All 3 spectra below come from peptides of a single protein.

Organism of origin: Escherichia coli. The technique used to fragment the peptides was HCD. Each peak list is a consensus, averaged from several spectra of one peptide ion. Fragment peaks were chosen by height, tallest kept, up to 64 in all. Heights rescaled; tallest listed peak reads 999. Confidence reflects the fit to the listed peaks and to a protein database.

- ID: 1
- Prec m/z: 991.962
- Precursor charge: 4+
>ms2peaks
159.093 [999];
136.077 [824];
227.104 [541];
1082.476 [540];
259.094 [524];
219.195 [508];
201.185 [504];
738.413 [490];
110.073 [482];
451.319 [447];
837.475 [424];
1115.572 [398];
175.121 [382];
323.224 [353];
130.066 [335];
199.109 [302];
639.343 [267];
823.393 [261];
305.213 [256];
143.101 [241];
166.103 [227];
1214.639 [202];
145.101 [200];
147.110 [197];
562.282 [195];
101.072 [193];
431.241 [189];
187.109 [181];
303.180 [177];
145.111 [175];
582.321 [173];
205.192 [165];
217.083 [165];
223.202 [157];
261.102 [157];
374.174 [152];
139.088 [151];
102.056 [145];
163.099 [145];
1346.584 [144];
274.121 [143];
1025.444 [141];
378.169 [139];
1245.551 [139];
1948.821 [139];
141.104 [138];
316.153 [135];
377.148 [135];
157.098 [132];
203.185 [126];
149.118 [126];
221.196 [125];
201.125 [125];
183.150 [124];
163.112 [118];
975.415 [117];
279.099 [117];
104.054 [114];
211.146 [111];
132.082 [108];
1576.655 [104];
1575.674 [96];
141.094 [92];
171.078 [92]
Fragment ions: 175.121 (y1 +R), 303.180 (y2 +Q), 431.241 (y3 +Q), 562.282 (y4 +M), 823.393 (y6 +NF), 1025.444 (y8 +SD), 1082.476 (y9 +G), 1245.551 (y10 +Y), 1346.584 (y11 +T), 1575.674 (y14 +GGD), 1948.821 (y17 +PEF), 582.321 (b2 +[iTRAQ8plex]-NY), 639.343 (b3 +G), 738.413 (b4 +V), 837.475 (b5 +V), 1115.572 (b7 +YD), 1214.639 (b8 +V), 157.098 (int GV), 183.150 (int LP-CO), 199.109 (int PE-CO), 201.125 (int VT), 211.146 (int LP), 217.083 (int TD), 227.104 (int PE), 274.121 (int SW), 279.099 (int YD), 316.153 (int DVT), 374.174 (int PEF), 377.148 (int DNF), 378.169 (int VYD), 101.072 (immonium Q), 102.056 (immonium E), 104.054 (immonium M), 136.077 (immonium Y), 159.093 (immonium W), 305.213 (cleaved tag), 1576.655 (y14 iso1)
Likeliest peptide: [iTRAQ8plex]-NYGVVYDVTSWTDVLPEFGGDTYGSDNFMQQR
Probability correct: 0.99
Alternative assignments: none

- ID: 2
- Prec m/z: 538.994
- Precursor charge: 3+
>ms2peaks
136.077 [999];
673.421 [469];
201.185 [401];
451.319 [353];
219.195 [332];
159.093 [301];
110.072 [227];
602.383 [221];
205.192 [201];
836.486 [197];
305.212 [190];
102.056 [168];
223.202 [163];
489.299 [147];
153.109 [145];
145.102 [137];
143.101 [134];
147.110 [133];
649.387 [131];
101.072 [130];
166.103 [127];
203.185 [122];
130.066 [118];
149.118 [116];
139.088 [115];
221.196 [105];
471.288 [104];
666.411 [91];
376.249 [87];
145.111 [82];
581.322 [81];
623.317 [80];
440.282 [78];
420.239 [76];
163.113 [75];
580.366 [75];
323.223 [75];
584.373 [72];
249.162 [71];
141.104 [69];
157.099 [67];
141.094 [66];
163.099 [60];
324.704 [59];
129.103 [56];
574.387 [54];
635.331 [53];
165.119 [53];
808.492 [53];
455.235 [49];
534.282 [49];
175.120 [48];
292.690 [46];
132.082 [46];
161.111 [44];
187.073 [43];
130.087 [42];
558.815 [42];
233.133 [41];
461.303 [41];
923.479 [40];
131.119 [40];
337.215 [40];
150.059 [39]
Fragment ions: 451.319 (y1 +K[iTRAQ8plex]), 666.411 (y3 +QS), 489.299 (b2 +[iTRAQ8plex]-PS), 602.383 (b3 +L), 673.421 (b4 +A), 836.486 (b5 +Y), 649.387 (y3-NH3), 324.704 (y3-H2O 2+), 471.288 (b2-H2O), 584.373 (b3-H2O), 461.303 (a2), 574.387 (a3), 808.492 (a5), 101.072 (immonium Q), 136.077 (immonium Y), 305.212 (cleaved tag)
Likeliest peptide: [iTRAQ8plex]-PSLAYLQSK[iTRAQ8plex]
Probability correct: 0.99
Alternative assignments: none

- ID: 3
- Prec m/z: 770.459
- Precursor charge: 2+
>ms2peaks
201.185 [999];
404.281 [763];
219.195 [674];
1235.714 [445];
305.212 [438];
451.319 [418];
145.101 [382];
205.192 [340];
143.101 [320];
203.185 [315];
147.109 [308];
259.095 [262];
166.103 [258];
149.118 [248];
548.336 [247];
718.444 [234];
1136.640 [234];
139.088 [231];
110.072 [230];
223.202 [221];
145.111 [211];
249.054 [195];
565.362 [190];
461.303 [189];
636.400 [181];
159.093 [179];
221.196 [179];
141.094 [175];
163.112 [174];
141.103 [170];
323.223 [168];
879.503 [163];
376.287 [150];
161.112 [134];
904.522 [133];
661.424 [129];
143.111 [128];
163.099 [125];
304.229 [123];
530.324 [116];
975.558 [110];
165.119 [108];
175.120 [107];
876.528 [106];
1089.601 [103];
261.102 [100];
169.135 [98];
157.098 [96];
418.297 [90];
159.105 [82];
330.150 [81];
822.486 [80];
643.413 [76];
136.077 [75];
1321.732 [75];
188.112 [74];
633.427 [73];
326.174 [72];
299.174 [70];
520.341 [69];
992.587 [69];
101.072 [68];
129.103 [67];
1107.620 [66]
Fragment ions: 451.319 (y1 +K[iTRAQ8plex]), 565.362 (y2 +N), 636.400 (y3 +A), 822.486 (y4 +W), 879.503 (y5 +G), 992.587 (y6 +L), 1136.640 (y8 +GS), 404.281 (b1 +[iTRAQ8plex]-V), 461.303 (b2 +G), 548.336 (b3 +S), 661.424 (b4 +L), 718.444 (b5 +G), 904.522 (b6 +W), 975.558 (b7 +A), 1089.601 (b8 +N), 530.324 (b3-H2O), 643.413 (b4-H2O), 376.287 (a1), 520.341 (a3), 633.427 (a4), 876.528 (a6), 159.093 (immonium W), 305.212 (cleaved tag)
Likeliest peptide: [iTRAQ8plex]-VGSLGWANK[iTRAQ8plex]
Probability correct: 0.99
Alternative assignments: none

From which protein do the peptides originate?
Outer membrane porin C (ompC, P06996).

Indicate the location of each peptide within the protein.
NYGVVYDVTSWTDVLPEFGGDTYGSDNFMQQR (114-145), VGSLGWANK (268-276), PSLAYLQSK (294-302).

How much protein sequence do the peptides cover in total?
50 out of 367 residues (14%).